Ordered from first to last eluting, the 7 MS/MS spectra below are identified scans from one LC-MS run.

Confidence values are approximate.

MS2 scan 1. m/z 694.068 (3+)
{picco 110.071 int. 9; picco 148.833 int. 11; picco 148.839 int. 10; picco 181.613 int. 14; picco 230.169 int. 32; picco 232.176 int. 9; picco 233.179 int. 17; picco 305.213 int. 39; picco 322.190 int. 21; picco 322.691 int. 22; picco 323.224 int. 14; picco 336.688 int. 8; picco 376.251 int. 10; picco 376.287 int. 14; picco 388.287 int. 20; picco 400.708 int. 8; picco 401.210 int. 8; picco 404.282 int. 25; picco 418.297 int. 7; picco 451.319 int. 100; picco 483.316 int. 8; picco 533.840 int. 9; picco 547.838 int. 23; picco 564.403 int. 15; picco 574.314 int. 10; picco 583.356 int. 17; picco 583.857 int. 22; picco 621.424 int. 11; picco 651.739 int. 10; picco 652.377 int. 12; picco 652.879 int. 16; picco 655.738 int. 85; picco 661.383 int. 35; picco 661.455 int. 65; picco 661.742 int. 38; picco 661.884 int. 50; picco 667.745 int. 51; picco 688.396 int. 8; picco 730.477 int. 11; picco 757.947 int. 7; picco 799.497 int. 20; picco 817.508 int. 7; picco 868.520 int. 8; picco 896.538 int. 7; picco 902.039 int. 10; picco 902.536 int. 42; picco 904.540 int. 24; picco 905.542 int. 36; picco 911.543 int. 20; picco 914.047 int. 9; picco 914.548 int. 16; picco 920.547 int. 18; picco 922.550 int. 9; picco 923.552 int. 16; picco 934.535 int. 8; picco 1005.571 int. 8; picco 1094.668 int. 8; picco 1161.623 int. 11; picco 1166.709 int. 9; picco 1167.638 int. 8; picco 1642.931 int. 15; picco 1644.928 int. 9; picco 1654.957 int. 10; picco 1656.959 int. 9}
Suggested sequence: (tmtpro)-VK(tmtpro)EEASS(ph)PLK(tmtpro) (fairly high); else (tmtpro)-VK(tmtpro)EEAS(ph)SPLK(tmtpro) (very low)
Bonds covered: 7 of 9
Labelled peaks (best match):
451.32 y1
564.40 y2
661.46 y3
404.28 b1
483.32 b3(2+)
1094.67 b4
547.84 b4(2+)
583.36 b5(2+)
730.48 y4-H3PO4
817.51 y5-H3PO4
661.38 b7-H3PO4(2+)
376.29 a1
688.40 prec-NH3(3+)
305.21 whole tag
583.86 b5(2+) isotope
661.88 b7-H3PO4(2+) isotope

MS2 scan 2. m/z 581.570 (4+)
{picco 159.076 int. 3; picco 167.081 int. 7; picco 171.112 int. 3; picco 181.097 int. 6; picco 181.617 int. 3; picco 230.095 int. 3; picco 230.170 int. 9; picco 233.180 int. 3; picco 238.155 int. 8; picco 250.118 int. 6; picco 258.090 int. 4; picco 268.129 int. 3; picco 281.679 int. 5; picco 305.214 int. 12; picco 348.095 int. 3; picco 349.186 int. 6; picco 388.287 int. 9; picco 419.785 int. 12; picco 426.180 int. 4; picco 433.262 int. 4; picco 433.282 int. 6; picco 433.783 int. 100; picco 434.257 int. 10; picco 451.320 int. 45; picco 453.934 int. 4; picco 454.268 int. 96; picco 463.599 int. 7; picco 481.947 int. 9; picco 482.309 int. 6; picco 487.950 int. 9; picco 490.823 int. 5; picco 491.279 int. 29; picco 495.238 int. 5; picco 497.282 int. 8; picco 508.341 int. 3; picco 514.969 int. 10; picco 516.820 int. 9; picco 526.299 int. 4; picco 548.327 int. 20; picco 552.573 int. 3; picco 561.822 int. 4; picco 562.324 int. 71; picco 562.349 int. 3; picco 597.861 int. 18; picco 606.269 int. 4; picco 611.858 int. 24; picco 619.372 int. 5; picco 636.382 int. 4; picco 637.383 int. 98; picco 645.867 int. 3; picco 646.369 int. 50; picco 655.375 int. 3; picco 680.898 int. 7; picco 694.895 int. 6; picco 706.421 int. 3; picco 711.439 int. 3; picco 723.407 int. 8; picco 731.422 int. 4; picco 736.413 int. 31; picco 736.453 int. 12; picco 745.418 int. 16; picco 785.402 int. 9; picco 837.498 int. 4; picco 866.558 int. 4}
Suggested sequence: (tmtpro)-EK(tmtpro)PC(cam)VS(ph)PTVGEK(tmtpro) (high)
Bonds covered: 9 of 11
Labelled peaks:
451.32 y1
637.38 y3
736.45 y4
837.50 y5
434.26 b1
866.56 b2
433.78 b2(2+)
482.31 b3(2+)
562.32 b4(2+)
611.86 b5(2+)
562.35 y2-H2O
281.68 y2-H2O(2+)
619.37 y3-H2O
646.37 b6-H3PO4(2+)
694.90 b7-H3PO4(2+)
745.42 b8-H3PO4(2+)
785.40 b8-H2O(2+)
230.10 int PC(cam)-CO
258.09 int PC(cam)
305.21 whole tag

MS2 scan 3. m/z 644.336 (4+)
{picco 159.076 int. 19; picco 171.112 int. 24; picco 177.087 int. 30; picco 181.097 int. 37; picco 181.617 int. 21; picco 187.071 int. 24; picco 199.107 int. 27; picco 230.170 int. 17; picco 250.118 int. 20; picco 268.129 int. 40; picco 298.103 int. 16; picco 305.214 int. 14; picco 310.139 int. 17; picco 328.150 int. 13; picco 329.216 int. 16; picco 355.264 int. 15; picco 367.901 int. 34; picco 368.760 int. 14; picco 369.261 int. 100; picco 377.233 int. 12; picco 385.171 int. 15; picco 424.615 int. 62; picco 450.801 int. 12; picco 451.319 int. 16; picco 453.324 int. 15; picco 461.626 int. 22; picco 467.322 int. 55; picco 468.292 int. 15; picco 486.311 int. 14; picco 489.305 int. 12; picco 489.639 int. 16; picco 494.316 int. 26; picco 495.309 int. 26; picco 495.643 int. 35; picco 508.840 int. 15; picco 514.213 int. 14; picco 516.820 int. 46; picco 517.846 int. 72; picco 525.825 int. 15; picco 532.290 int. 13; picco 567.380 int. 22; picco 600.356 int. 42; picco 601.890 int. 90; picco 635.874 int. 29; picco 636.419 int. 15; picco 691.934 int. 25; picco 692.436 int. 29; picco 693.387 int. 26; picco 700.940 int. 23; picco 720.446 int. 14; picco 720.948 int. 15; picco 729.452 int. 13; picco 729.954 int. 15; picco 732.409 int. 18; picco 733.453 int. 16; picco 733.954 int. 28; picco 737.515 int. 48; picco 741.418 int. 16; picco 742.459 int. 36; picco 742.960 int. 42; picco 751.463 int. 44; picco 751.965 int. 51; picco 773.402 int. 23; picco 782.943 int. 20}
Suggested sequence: (tmtpro)-K(tmtpro)PVTVS(ph)PTTPTSPTEGEAS (fairly high)
Bonds covered: 5 of 18
Labelled peaks:
177.09 y2
737.52 b1
369.26 b1(2+)
467.32 b3(2+)
517.85 b4(2+)
567.38 b5(2+)
159.08 y2-H2O
508.84 b4-H2O(2+)
601.89 b6-H3PO4(2+)
700.94 b8-H3PO4(2+)
741.42 b8-NH3(2+)
751.46 b9-H3PO4(2+)
310.14 int PTE-H2O
328.15 int PTE
385.17 int PTEG
514.21 int PTEGE
305.21 whole tag
751.97 b9-H3PO4(2+) isotope

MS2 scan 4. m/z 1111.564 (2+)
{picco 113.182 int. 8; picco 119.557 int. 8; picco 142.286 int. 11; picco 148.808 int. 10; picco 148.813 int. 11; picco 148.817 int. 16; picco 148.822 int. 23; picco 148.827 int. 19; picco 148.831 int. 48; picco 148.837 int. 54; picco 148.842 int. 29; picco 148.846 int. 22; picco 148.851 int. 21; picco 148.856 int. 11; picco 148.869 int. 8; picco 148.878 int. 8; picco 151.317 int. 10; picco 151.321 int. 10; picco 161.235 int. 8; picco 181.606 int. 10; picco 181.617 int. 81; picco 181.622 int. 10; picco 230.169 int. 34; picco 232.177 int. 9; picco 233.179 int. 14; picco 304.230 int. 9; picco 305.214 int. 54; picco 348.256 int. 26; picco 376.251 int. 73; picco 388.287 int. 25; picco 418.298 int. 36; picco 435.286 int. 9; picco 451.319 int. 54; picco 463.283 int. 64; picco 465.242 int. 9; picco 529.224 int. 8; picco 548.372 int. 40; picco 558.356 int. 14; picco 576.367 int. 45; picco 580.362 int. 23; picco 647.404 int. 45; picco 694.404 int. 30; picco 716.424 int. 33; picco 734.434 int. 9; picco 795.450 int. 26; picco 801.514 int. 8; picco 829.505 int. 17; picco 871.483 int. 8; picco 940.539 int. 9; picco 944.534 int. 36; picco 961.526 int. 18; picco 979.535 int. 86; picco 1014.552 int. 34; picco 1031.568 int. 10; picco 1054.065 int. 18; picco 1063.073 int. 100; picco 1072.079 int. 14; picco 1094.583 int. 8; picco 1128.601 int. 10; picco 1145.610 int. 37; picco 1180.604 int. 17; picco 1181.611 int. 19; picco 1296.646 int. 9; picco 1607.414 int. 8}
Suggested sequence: (tmtpro)-ASLAS(ph)LDSNPSTNEK(tmtpro) (fairly high)
Bonds covered: 10 of 14
Labelled peaks:
451.32 y1
580.36 y2
694.40 y3
795.45 y4
979.54 y6
1180.60 y8
376.25 b1
463.28 b2
576.37 b3
647.40 b4
961.53 y6-H2O
558.36 b3-H2O
716.42 b5-H3PO4
829.51 b6-H3PO4
944.53 b7-H3PO4
1031.57 b8-H3PO4
1145.61 b9-H3PO4
348.26 a1
435.29 a2
548.37 a3
529.22 int PSTNE
305.21 whole tag
1181.61 y8 isotope

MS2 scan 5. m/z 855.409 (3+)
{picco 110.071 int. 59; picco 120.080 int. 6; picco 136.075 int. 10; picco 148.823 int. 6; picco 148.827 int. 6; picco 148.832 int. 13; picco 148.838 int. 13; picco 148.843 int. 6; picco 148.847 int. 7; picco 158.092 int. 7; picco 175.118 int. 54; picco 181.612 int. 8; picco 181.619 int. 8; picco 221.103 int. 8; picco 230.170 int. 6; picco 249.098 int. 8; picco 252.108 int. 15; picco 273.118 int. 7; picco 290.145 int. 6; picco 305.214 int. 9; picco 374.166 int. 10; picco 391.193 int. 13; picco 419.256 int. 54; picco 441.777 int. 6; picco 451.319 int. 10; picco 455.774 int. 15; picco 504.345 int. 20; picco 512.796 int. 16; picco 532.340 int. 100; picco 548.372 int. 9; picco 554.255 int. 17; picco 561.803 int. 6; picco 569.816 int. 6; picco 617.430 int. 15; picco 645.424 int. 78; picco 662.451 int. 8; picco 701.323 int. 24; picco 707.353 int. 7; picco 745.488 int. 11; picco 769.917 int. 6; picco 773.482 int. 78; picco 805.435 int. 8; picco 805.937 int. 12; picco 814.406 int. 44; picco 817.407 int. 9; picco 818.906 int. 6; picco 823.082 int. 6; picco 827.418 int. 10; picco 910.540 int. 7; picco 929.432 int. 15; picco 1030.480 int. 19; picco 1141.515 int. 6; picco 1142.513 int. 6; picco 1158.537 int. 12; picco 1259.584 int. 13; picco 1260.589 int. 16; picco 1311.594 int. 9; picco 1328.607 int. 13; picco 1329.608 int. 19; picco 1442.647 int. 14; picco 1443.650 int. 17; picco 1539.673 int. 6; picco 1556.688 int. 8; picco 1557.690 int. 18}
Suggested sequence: (tmtpro)-NLIQHNNS(ph)TQTDIFYTDR (fairly high)
Bonds covered: 17 of 17
Labelled peaks:
175.12 y1
290.15 y2
391.19 y3
554.26 y4
701.32 y5
814.41 y6
929.43 y7
1030.48 y8
1158.54 y9
1259.58 y10
419.26 b1
532.34 b2
645.42 b3
773.48 b4
910.54 b5
455.77 b5(2+)
512.80 b6(2+)
569.82 b7(2+)
158.09 y1-NH3
273.12 y2-NH3
374.17 y3-NH3
1141.52 y9-NH3
1328.61 y11-H3PO4
1442.65 y12-H3PO4
1556.69 y13-H3PO4
504.35 a2
617.43 a3
745.49 a4
252.11 int HN
110.07 immonium H
120.08 immonium F
136.08 immonium Y
305.21 whole tag
1142.51 y9-NH3 isotope
1260.59 y10 isotope
1329.61 y11-H3PO4 isotope
1443.65 y12-H3PO4 isotope

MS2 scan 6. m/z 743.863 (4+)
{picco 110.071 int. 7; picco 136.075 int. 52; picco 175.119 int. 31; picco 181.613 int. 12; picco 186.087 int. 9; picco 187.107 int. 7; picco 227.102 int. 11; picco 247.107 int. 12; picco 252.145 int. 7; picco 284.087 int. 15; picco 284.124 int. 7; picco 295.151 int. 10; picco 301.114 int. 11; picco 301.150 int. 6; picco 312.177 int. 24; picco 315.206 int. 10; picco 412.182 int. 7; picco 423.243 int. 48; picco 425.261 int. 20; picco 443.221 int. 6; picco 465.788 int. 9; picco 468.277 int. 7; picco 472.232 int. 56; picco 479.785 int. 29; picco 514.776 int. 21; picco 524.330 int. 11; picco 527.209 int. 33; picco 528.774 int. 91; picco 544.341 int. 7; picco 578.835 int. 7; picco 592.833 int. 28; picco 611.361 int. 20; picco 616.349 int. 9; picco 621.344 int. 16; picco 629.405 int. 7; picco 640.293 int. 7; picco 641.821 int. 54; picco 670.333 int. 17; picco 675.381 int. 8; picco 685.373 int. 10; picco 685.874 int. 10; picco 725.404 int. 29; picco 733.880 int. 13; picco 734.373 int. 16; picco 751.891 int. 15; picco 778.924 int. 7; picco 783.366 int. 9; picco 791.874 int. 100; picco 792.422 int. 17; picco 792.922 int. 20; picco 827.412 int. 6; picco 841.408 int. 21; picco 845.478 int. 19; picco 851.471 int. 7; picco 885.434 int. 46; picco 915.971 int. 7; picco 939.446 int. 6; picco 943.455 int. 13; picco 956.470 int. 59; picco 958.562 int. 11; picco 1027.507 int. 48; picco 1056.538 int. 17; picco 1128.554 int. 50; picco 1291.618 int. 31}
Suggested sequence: (tmtpro)-RVS(ph)TDLPEGQDVYTAAC(cam)NSVIHR (fairly high)
Bonds covered: 16 of 22
Labelled peaks:
175.12 y1
312.18 y2
425.26 y3
524.33 y4
611.36 y5
725.40 y6
885.43 y7
443.22 y7(2+)
956.47 y8
1027.51 y9
1128.55 y10
1291.62 y11
943.46 b5
472.23 b5(2+)
1056.54 b6
528.77 b6(2+)
641.82 b8(2+)
670.33 b9(2+)
791.87 b11(2+)
841.41 b12(2+)
295.15 y2-NH3
939.45 y8-NH3
629.41 b3-H3PO4
315.21 b3-H3PO4(2+)
845.48 b5-H3PO4
423.24 b5-H3PO4(2+)
958.56 b6-H3PO4
479.79 b6-H3PO4(2+)
592.83 b8-H3PO4(2+)
621.34 b9-H3PO4(2+)
685.37 b10-H3PO4(2+)
783.37 b11-NH3(2+)
792.42 b12-H3PO4(2+)
186.09 int GQ
187.11 int SV
227.10 int PE
284.12 int PEG
301.11 int GQD
301.15 int NSV
412.18 int PEGQ
527.21 int PEGQD
110.07 immonium H
136.08 immonium Y
685.87 b10-H3PO4(2+) isotope
792.92 b12-H3PO4(2+) isotope

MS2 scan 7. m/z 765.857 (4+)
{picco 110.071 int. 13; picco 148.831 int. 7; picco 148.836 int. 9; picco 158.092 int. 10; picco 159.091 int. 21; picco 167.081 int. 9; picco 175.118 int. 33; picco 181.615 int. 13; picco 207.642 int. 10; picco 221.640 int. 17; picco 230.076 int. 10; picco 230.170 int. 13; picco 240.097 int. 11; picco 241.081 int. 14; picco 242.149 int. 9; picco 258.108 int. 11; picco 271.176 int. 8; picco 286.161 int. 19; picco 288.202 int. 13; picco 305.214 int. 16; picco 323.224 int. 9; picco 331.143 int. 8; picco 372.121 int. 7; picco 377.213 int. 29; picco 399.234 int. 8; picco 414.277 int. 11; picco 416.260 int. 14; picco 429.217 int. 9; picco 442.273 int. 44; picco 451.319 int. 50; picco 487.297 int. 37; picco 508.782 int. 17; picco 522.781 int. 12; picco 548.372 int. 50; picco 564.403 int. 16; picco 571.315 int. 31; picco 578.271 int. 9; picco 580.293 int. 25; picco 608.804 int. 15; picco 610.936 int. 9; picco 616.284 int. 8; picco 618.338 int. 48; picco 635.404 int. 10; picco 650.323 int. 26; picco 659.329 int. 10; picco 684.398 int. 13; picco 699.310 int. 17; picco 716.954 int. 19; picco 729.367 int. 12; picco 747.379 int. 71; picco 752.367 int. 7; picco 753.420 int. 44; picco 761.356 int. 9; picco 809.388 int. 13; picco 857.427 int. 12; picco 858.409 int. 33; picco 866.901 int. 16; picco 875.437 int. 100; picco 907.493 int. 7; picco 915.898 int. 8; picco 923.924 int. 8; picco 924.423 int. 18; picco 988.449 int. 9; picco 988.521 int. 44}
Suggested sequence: (tmtpro)-HEIS(ph)PGHDGTWNDNQLQEMAQLR (high)
Bonds covered: 11 of 22
Labelled peaks:
175.12 y1
288.20 y2
416.26 y3
487.30 y4
618.34 y5
747.38 y6
875.44 y7
988.52 y8
442.27 b1
221.64 b1(2+)
571.32 b2
286.16 b2(2+)
684.40 b3
158.09 y1-NH3
271.18 y2-NH3
399.23 y3-NH3
729.37 y6-H2O
857.43 y7-H2O
858.41 y7-NH3
429.22 y7-H2O(2+)
753.42 b4-H3PO4
377.21 b4-H3PO4(2+)
907.49 b6-H3PO4
522.78 b7-H3PO4(2+)
580.29 b8-H3PO4(2+)
608.80 b9-H3PO4(2+)
659.33 b10-H3PO4(2+)
699.31 b10-H2O(2+)
752.37 b11-H3PO4(2+)
809.39 b12-H3PO4(2+)
866.90 b13-H3PO4(2+)
923.92 b14-H3PO4(2+)
414.28 a1
761.36 prec-H2O(4+)
230.08 int ND
240.10 int QE-H2O
242.15 int QL
258.11 int QE
331.14 int MAQ
110.07 immonium H
159.09 immonium W
305.21 whole tag

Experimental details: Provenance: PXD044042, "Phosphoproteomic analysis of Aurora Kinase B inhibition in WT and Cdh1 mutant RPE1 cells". The specimen is from Homo sapiens. Urea lysis, reduction/alkylation, LysC/trypsin digestion, TMT16 labelling, pooling, Fe-NTA phosphopeptide enrichment, StageTip desalting; hrMS2 on Orbitrap Eclipse (flow-through fractionated by basic reverse phase for RTS-SPS-MS3). Digest: trypsin. Acquisition details: instrument Orbitrap Eclipse, fragmentation HCD.